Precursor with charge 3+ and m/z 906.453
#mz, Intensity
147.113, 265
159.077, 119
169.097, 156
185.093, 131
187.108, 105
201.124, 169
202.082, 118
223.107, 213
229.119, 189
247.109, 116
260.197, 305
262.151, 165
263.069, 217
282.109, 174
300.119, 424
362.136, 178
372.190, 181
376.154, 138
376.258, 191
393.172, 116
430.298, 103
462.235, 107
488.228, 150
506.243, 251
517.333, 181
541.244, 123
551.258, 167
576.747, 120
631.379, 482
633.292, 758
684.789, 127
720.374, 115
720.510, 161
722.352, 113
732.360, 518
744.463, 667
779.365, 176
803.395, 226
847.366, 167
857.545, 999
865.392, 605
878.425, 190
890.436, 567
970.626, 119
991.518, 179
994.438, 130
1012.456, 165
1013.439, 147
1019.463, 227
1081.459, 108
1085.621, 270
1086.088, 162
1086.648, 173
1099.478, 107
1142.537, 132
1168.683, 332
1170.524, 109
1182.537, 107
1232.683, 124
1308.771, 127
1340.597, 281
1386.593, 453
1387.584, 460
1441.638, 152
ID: EGYRPFDFSATDVM(+15.99)DIIINSGLIK
ID confidence: 99%
Modifications: oxidation on M14 | Monoisotopic mass: 2716.3418 Da | Bonds covered: 15 of 23 | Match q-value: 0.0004 | Precursor neutral mass: 2716.337 Da | Residues whose order the peaks leave open: E1-R4, P5-D7, T11-D12, M14-D15, G21-L22
Fragment assignments:
147.113,y1
260.197,y2
430.298,y4
517.333,y5
631.379,y6
744.463,y7
857.545,y8
970.626,y9
1232.683,y11
506.243,b4
865.392,b7
1012.456,b8
1099.478,b9
1170.524,b10
1386.593,b12
488.228,b4-H2O
732.360,b6-H2O
847.366,b7-H2O
994.438,b8-H2O
1081.459,b9-H2O
541.244,b9-H2O++
684.789,b12-H2O++
159.077,a2
201.124,int. DI-CO
202.082,int. NS
229.119,int. DI
247.109,int. VM(+15.99)
263.069,int. M(+15.99)D
362.136,int. DVM(+15.99)
372.190,int. INSG
376.154,int. M(+15.99)DI

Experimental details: The sample analysed here came from Homo sapiens. Conditions of this sample: material: cells; extract: streptavidin pull-down of biotinylated proteins. The protease here was trypsin. Mass spectrometer used: Q Exactive HF. The software merged each recognised isotope cluster into one peak at charge 1.